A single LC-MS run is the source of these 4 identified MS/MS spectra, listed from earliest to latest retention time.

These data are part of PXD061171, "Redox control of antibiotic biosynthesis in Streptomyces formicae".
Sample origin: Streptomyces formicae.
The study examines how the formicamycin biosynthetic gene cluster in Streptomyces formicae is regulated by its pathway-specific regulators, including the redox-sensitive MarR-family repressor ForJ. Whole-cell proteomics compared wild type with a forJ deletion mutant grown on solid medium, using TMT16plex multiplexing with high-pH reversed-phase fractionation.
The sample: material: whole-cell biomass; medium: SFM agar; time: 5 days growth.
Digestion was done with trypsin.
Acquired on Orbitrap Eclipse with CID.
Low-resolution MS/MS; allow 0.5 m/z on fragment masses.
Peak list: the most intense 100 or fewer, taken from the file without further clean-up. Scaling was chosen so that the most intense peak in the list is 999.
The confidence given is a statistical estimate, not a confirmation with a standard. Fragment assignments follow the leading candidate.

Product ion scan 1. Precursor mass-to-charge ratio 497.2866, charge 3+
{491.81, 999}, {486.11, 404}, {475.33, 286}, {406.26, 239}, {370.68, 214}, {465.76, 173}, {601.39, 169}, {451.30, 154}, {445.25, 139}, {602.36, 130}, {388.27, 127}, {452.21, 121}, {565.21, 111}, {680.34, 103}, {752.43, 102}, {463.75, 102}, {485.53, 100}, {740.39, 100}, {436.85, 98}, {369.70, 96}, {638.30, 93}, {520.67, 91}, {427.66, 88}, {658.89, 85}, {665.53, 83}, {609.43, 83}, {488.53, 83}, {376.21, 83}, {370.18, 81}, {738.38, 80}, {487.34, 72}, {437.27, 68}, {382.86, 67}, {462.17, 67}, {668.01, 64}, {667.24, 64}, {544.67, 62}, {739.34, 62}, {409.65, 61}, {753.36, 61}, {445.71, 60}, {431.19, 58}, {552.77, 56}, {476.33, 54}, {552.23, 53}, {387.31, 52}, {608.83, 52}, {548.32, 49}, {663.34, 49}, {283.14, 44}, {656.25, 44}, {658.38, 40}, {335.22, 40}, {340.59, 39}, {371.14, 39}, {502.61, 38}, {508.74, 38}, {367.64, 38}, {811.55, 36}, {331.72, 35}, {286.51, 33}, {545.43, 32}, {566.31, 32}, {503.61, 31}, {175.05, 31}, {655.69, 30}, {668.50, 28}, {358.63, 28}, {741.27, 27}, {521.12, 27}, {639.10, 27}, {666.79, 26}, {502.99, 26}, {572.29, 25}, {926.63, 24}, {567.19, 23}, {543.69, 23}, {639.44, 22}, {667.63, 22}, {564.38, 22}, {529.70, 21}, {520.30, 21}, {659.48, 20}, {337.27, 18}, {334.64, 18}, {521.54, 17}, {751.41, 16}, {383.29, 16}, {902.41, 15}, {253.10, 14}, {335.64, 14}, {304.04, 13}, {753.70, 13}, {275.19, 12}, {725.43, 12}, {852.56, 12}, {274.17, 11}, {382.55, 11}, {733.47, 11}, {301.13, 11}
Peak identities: 175.05 = y1, 387.31 = y3, 486.11 = y4, 601.39 = y5, 738.38 = y6, 369.70 = y6 2+, 475.33 = b2, 638.30 = b3, 752.43 = b4, 445.25 = b5 2+, 608.83 = b8 2+, 658.38 = b9 2+, 376.21 = a1, 476.33 = b2 isotope, 753.36 = b4 isotope
What it could be:
1. (+304.21)-VAYNHDVLVR | 0.99
Bonds covered: 8 of 9
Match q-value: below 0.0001
Taxon: Streptomyces formicae

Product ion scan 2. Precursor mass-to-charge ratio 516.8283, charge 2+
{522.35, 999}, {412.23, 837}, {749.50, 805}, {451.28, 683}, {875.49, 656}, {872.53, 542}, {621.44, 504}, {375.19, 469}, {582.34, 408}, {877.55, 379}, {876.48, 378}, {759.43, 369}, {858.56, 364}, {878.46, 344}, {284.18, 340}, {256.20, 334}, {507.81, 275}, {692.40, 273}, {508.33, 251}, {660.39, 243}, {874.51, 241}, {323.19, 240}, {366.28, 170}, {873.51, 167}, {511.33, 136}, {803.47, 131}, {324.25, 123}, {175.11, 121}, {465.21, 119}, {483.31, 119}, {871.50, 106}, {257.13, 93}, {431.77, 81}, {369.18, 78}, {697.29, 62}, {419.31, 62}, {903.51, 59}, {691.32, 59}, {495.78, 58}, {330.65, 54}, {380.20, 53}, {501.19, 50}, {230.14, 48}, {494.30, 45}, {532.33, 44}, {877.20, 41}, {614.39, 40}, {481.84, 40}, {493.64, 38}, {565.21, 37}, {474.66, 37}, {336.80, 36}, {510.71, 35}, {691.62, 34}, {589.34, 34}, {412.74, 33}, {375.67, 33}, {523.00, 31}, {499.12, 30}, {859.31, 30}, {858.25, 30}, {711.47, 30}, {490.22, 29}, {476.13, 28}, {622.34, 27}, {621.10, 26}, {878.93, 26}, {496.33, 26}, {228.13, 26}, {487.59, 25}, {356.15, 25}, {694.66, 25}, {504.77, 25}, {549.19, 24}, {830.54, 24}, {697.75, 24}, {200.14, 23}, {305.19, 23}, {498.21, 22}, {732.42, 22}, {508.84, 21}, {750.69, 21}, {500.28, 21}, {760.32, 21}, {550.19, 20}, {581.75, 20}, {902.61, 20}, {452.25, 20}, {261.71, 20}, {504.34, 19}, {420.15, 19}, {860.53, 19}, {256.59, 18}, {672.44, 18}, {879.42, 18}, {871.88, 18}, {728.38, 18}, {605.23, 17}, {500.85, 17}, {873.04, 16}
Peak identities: 175.11 = y1, 614.39 = y6, 419.31 = b1, 532.33 = b2, 589.34 = b3, 660.39 = b4, 759.43 = b5, 858.56 = b6, 256.20 = y2-H2O, 483.31 = y5-H2O, 507.81 = precursor-H2O 2+, 420.15 = b1 isotope, 760.32 = b5 isotope
What it could be:
1. (+304.21)-NLGAVVR | 0.90
Bonds covered: 6 of 6
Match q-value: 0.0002

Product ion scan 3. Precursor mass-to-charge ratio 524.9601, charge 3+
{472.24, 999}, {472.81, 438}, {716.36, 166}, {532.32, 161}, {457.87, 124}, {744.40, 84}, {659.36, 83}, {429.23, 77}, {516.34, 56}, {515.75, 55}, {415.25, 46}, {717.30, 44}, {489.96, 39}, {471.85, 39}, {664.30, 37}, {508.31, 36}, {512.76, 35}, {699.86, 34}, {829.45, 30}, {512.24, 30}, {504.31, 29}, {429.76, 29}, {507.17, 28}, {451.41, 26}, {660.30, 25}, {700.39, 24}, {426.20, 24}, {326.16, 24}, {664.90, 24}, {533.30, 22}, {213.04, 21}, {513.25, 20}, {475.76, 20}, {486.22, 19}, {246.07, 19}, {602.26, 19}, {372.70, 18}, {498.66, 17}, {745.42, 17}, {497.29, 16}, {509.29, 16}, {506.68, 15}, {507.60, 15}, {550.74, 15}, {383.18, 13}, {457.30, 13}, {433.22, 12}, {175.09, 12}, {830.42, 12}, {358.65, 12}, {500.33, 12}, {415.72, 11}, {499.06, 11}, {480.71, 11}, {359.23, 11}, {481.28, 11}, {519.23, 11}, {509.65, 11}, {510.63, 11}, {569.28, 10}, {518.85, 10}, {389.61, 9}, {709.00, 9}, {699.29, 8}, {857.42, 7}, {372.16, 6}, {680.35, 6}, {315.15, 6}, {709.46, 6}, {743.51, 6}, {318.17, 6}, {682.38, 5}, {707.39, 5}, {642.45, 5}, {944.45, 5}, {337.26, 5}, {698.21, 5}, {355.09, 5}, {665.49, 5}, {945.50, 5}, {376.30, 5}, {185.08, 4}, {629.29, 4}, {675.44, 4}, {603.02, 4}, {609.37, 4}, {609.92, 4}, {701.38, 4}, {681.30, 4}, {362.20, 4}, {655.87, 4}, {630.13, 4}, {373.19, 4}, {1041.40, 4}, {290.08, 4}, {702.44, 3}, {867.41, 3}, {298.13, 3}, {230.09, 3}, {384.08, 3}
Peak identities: 659.36 = y6, 716.36 = y7, 829.45 = y8, 472.81 = y9 2+, 532.32 = b3, 744.40 = b5, 429.23 = b6 2+, 457.87 = b7 2+, 664.30 = b11 2+, 699.86 = b12 2+, 512.24 = y10-H2O 2+, 504.31 = a3, 533.30 = b3 isotope, 660.30 = y6 isotope, 717.30 = y7 isotope, 745.42 = b5 isotope, 830.42 = y8 isotope
What it could be:
1. (+304.21)-AGVPDLGGENIAR | 0.99
Bonds covered: 7 of 12
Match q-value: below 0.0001
Taxon: Streptomyces formicae

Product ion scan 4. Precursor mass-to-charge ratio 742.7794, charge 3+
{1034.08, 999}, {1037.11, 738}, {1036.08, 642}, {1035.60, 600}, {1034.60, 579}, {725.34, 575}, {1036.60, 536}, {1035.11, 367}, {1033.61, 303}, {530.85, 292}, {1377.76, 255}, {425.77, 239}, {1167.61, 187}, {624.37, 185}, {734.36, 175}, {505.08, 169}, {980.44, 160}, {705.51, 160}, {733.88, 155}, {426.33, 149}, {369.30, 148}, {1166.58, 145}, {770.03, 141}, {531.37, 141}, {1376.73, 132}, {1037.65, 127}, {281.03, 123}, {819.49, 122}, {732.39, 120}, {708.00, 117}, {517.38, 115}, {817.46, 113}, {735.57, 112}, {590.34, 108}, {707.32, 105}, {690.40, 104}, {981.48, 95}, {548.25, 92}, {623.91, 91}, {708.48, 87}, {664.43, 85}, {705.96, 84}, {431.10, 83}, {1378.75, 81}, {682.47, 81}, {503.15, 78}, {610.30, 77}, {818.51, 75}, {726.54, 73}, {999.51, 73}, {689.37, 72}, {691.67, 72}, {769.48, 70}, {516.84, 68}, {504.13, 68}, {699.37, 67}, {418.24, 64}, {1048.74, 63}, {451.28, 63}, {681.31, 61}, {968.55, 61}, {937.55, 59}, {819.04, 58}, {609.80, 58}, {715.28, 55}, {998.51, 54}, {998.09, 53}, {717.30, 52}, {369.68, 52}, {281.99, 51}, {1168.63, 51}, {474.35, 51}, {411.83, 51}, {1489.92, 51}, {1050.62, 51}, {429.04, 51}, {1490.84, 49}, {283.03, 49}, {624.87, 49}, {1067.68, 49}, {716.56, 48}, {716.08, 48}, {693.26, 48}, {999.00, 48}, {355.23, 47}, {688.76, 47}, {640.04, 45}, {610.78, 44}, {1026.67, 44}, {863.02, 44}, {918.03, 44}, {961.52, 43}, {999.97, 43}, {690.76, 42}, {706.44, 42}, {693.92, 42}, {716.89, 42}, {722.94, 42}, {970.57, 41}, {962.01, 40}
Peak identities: 503.15 = y4, 590.34 = y5, 689.37 = y6, 817.46 = y7, 980.44 = y8, 1166.58 = y9, 1376.73 = y11, 688.76 = y11 2+, 1489.92 = y12, 369.30 = b1 2+, 425.77 = b2 2+, 474.35 = b3 2+, 530.85 = b4 2+, 624.37 = b5 2+, 705.51 = b6 2+, 769.48 = b7 2+, 819.49 = b8 2+, 1026.67 = b12 2+, 818.51 = y7 isotope, 981.48 = y8 isotope, 1490.84 = y12 isotope
What it could be:
1. (+304.21)-K(+304.21)LPLWYQVSQSLR | 0.90
Bonds covered: 10 of 12
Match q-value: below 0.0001